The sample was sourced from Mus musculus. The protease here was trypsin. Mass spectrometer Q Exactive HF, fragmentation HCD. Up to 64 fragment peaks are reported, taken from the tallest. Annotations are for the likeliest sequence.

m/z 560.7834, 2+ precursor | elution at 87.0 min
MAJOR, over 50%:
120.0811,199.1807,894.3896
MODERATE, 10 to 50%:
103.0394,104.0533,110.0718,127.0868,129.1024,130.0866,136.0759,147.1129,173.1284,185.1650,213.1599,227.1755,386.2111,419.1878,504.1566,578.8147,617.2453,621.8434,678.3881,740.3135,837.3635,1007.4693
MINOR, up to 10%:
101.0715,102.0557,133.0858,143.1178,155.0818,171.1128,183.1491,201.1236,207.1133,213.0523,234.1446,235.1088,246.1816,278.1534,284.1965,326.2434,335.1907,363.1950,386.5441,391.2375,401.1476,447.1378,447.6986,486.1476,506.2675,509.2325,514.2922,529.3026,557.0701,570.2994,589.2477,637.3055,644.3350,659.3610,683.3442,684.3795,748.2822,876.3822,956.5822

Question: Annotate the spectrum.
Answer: 147.1129 -> y1; 278.1534 -> y2; 391.2375 -> y3; 506.2675 -> y4; 637.3055 -> y5; 740.3135 -> y6; 837.3635 -> y7; 419.1878 -> y7 2+; 894.3896 -> y8; 447.6986 -> y8 2+; 1007.4693 -> y9; 227.1755 -> b2; 284.1965 -> b3; 129.1024 -> y1-H2O; 130.0866 -> y1-NH3; 876.3822 -> y8-H2O; 199.1807 -> a2; 127.0868 -> int GP-CO; 143.1178 -> int LG-CO; 155.0818 -> int GP; 171.1128 -> int LG; 447.1378 -> int PCMD; 104.0533 -> imm M

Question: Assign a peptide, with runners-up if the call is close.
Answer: LLGPCMDIMK (almost certain, 99%)

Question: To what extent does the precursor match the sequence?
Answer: The deviation from the calculated m/z of 560.7818 is +2.9 ppm.

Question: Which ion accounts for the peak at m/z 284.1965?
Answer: Assignment for m/z 284.1965: b3, i.e. the first 3 residues (LLG), charge 1+.